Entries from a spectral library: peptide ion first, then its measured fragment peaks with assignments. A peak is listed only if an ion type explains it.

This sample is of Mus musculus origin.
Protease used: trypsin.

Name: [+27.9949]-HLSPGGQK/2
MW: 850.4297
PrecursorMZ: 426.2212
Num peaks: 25
101.071 10 immonium Q
110.072 60 immonium H
129.102 66 y1-H2O+
130.086 25 y1-NH3+
138.066 9 a1+
147.113 32 y1+
166.061 100 b1+
251.150 23 a2+
258.144 8 y2-NH3+
261.134 6 b2-H2O+
279.145 28 b2+
332.192 6 y3+
340.161 10 internal PGGQ
348.166 18 b3-H2O+
366.176 19 b3+
389.213 11 y4+
417.217 33 precursor-H2O++
417.712 8 precursor-NH3++
486.266 46 y5+
520.250 8 b5+
555.283 8 y6-H2O+
556.269 5 y6-NH3+
559.266 5 b6-H2O+
573.298 53 y6+
577.269 5 b6+
Confidence in the match: very likely, 90%

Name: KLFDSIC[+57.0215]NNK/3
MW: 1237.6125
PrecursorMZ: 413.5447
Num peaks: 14
120.081 40 immonium F
129.102 91 y1-H2O+
130.086 19 y1-NH3+
133.043 38 immonium C(cam)
147.113 26 y1+
244.130 15 y2-NH3+
261.156 26 y2+
375.197 15 y3+
389.252 12 b3+
504.283 23 b4+
518.204 21 y4-NH3+
535.229 100 y4+
573.304 25 b5-H2O+
591.313 34 b5+
Confidence in the match: near certain, 99%